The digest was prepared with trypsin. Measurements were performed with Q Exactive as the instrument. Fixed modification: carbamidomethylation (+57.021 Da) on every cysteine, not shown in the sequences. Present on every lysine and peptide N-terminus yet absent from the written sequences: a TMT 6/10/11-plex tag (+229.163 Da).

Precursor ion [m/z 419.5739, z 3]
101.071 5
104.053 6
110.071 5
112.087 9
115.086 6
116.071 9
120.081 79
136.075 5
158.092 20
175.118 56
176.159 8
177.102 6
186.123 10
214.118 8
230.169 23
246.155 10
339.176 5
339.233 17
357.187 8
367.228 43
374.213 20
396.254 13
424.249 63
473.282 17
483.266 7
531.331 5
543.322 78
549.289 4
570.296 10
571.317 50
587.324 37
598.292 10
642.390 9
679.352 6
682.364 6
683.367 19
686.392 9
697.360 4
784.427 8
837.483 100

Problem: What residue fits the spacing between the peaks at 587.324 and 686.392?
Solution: The difference is 99.068, which corresponds to valine (V), residue mass 99.068.

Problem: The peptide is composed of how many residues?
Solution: Length: 9 residues.

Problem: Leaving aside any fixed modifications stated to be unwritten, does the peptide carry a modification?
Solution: None to report.

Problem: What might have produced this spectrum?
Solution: HGFVNVQAR
Assignment confidence: 99%

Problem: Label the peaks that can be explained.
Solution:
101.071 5 immonium Q
104.053 6 none
110.071 5 immonium H
112.087 9 immonium R-NH3
115.086 6 none
116.071 9 none
120.081 79 immonium F
136.075 5 none
158.092 20 y_1-NH3
175.118 56 y_1
176.159 8 none
177.102 6 none
186.123 10 internal VN-CO
214.118 8 internal VN
230.169 23 cleaved tag
246.155 10 y_2
339.176 5 none
339.233 17 a_1
357.187 8 y_3-NH3
367.228 43 b_1
374.213 20 y_3
396.254 13 a_2
424.249 63 b_2
473.282 17 y_4
483.266 7 none
531.331 5 none
543.322 78 a_3
549.289 4 none
570.296 10 y_5-NH3
571.317 50 b_3
587.324 37 y_5
598.292 10 none
642.390 9 none
679.352 6 none
682.364 6 none
683.367 19 none
686.392 9 y_6
697.360 4 none
784.427 8 b_5
837.483 100 none

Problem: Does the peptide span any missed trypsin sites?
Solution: No site was missed.